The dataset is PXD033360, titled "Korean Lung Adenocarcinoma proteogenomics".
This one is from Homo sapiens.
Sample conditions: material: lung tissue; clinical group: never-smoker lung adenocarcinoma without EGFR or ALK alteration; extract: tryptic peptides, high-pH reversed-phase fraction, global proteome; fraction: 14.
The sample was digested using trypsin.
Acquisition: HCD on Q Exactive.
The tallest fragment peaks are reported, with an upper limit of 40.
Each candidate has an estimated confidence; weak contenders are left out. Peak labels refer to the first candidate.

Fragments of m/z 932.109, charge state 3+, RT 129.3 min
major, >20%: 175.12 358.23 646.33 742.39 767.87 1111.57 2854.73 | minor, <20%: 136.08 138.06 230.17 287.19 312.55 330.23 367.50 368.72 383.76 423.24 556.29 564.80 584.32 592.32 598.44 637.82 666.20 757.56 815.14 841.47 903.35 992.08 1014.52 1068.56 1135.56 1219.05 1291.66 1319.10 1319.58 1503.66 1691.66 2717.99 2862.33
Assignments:
136.08 → imm(Y)
175.12 → y1
230.17 → intact tag
287.19 → b1
330.23 → a2
358.23 → b2
423.24 → y6++
556.29 → y9-NH3++
564.80 → y9++
584.32 → b4
637.82 → y10-NH3++
646.33 → y10++
742.39 → b6
767.87 → y13++
841.47 → b7
1014.52 → y8-NH3
1111.57 → y9-NH3
1219.05 → y22++
1291.66 → y10
1503.66 → b14
Best hit: [TMT6plex]-GAPEGTVC[Carbamidomethyl]GSDGADYPGEC[Carbamidomethyl]QLLRR
ID confidence: 0.90
Modifications: a TMT 6/10/11-plex tag on the N-terminus, carbamidomethylation on C8 and carbamidomethylation on C19 | Matched intensity: 69% | From protein: Agrin (AGRN, O00468) | Residues: 278-301 | Species: Homo sapiens